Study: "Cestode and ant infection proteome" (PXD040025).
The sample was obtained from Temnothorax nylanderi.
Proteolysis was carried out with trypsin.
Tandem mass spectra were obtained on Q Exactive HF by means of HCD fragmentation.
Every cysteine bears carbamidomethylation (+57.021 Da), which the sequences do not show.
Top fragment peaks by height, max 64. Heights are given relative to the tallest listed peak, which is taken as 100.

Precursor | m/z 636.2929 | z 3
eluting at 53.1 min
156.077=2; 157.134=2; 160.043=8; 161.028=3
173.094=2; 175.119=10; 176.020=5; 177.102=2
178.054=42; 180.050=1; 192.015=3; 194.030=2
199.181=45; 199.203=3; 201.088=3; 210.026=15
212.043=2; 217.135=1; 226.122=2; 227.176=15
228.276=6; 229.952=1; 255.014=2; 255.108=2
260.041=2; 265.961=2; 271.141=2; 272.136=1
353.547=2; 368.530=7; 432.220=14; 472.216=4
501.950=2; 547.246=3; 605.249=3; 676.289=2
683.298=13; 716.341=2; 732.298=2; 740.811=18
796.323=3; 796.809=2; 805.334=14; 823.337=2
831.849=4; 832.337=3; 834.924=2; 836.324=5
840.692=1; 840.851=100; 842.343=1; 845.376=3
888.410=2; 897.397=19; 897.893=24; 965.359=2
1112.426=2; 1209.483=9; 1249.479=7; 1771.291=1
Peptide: LLAEDRPFECEDQER
Confidence: 99%
PTMs: only the fixed ones
Formula: C79H123N23O30S
Matched intensity: 70%
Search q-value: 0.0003
Neutral mass: 1905.857 Da
Matched peaks:
| m/z | ion |
|---|---|
| 173.094 | int. AE-CO |
| 175.119 | y1 |
| 199.181 | a2 |
| 201.088 | int. AE |
| 227.176 | b2 |
| 272.136 | int. DR |
| 432.220 | y3 |
| 472.216 | int. AEDR |
| 547.246 | y4 |
| 605.249 | y9++ |
| 676.289 | y5 |
| 683.298 | y10++ |
| 732.298 | y11-NH3++ |
| 740.811 | y11++ |
| 796.323 | y12-H2O++ |
| 796.809 | y12-NH3++ |
| 805.334 | y12++ |
| 831.849 | y13-H2O++ |
| 832.337 | y13-NH3++ |
| 836.324 | y6 |
| 840.851 | y13++ |
| 897.397 | y14++ |
| 897.893 | y14++ isotope |
| 965.359 | y7 |
| 1112.426 | y8 |
| 1209.483 | y9 |